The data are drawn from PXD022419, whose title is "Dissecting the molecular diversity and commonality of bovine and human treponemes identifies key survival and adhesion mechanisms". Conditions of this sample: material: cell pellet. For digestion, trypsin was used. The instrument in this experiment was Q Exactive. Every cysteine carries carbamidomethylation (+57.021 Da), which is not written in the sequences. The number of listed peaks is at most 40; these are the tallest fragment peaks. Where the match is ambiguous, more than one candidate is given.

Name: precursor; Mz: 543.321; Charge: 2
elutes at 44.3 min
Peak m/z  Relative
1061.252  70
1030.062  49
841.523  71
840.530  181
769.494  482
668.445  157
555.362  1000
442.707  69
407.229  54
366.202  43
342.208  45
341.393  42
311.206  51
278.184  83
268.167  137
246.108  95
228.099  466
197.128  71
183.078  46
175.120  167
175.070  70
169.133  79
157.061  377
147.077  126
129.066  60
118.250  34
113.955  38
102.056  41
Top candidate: SSAATLPVALR
Match probability: 99%
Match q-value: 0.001
Measured neutral mass: 1084.627 Da
Peak annotations: 147.077 a2+; 157.061 b2-H2O+; 169.133 int(PV-CO); 175.070 b2+; 175.120 y1+; 197.128 int(PV); 228.099 b3-H2O+; 246.108 b3+; 268.167 int(PVA); 278.184 y5++; 555.362 y5+; 668.445 y6+; 769.494 y7+; 840.530 y8+